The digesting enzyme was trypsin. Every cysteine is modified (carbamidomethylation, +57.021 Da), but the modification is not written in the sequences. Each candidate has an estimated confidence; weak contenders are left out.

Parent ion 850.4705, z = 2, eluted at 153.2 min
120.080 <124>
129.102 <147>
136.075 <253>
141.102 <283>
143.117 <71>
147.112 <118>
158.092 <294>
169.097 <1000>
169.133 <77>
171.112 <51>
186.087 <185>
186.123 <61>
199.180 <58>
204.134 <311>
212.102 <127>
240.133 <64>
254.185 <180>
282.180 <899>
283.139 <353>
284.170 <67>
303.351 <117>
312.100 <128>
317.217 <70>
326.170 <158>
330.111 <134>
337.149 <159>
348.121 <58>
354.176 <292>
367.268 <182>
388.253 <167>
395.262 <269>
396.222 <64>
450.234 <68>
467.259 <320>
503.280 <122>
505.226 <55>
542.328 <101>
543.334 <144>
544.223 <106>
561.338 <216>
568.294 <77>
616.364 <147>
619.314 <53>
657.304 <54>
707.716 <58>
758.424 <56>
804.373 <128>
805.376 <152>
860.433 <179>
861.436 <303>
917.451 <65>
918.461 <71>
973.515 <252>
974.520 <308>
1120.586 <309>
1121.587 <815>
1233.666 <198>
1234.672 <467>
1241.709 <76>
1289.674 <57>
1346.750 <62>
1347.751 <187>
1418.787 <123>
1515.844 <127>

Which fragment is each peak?
147.112 -> y1, 204.134 -> y2, 317.217 -> y3, 388.253 -> y4, 503.280 -> y5, 616.364 -> y6, 860.433 -> y8, 973.515 -> y9, 1120.586 -> y10, 1233.666 -> y11, 1346.750 -> y12, 186.087 -> b2, 283.139 -> b3, 354.176 -> b4, 467.259 -> b5, 129.102 -> y1-H2O, 186.123 -> y2-H2O, 337.149 -> b4-NH3, 450.234 -> b5-NH3, 158.092 -> a2, 240.133 -> int(APA), 282.180 -> int(PAI), 395.262 -> int(PAII), 505.226 -> int(FIDE), 542.328 -> int(PAIIF), 120.080 -> imm(F), 974.520 -> y9 isotope

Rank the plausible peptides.
NAPAIIFIDEIDAIGK - confident, 99%

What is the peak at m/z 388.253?
The peak at m/z 388.253 belongs to y4, i.e. the last 4 residues (AIGK), charge 1+.